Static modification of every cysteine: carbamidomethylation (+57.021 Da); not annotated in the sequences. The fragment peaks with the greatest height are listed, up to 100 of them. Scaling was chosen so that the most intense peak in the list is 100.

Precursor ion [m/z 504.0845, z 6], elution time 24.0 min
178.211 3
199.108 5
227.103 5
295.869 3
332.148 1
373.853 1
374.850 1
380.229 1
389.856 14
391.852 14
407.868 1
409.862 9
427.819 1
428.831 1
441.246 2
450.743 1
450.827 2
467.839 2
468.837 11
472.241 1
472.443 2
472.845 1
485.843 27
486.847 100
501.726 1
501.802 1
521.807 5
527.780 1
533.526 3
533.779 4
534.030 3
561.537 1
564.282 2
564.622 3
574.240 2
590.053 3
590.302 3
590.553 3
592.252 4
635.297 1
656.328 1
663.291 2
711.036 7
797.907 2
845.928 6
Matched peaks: 450.743 is y7^2+, 527.780 is y9^2+, 656.328 is y11^2+, 845.928 is y15^2+, 564.282 is y15^3+, 711.036 is y19^3+, 592.252 is b5, 663.291 is b6, 332.148 is b6^2+, 574.240 is b5-H2O, 635.297 is a6
Sequence: SRTCSAPEPSQKPPGKPCPGPAYEHRK
Probability correct: 90%
Elemental formula: C128H203N41O40S2
Monoisotopic mass: 3018.4552 Da
Precursor mass error: +2.7 ppm
Matched intensity: 11%
Bond coverage: 7 of 26
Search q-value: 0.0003
Species: Macaca mulatta
Order taken from the database: S1-S5, P7-E8, P9-K12, P13-K16, P17-C18, P19-G20, P21-K27

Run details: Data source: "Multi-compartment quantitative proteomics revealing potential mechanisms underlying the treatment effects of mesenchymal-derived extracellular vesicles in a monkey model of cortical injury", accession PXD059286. The material is from Macaca mulatta. Experimental condition: material: depleted plasma; health: cortical injury of primary motor cortex; time: 14 days after injury (before second infusion). Enzyme used for proteolysis: trypsin. The fragmentation method was HCD, and the measurements were made on Orbitrap Fusion Lumos.